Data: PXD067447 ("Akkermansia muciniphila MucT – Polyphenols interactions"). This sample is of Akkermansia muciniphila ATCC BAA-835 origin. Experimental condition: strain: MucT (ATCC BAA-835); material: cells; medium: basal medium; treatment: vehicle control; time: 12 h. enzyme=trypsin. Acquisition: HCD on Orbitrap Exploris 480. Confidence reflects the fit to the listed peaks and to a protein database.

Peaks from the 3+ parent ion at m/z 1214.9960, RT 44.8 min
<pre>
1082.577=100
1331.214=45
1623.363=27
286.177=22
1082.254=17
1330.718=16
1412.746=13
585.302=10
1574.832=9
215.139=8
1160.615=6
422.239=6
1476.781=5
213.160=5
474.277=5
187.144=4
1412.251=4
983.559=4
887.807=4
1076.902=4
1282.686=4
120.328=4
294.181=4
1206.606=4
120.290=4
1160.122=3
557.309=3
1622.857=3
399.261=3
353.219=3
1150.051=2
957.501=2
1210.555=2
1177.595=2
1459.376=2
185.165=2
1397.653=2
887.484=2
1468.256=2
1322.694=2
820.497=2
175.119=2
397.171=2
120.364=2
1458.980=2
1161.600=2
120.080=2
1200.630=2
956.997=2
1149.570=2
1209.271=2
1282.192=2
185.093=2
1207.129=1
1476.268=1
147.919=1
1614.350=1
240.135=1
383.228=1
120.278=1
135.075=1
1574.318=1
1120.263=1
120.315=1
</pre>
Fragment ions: F immonium = 120.080 | y1 = 175.119 | a2 = 187.144 | b2 = 215.139 | b3 = 286.177 | internal PPV = 294.181 | b4 = 399.261 | internal PPVQ = 422.239 | internal PPVQY = 585.302 | b8 = 820.497 | y17++ = 956.997 | y17++ iso1 = 957.501 | b9 = 983.559 | y21++ = 1160.122 | y21++ iso1 = 1160.615 | y23++ = 1282.192 | y23++ iso1 = 1282.686 | y24++ = 1330.718 | y24++ iso1 = 1331.214 | y25++ = 1412.251 | y25++ iso1 = 1412.746 | y26++ = 1476.268 | y28++ = 1574.318 | y29-NH3++ = 1614.350 | y29++ = 1622.857
Proposed peptides: {"TIALPPVQYPPFPPVLPTRPAEGAMTHIYELAR": "90%"}
Modifications: none
Share of listed intensity explained: 42%
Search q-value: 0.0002
Source protein: Uncharacterized protein (Amuc_0364, B2UMZ7)
Residues: 98-130
Taxon: Akkermansia muciniphila
Neutral mass: 3641.966 Da
Residues the ladder does not order: T1-I2, P6-V7, P11-F12, P13-L16, P17-A32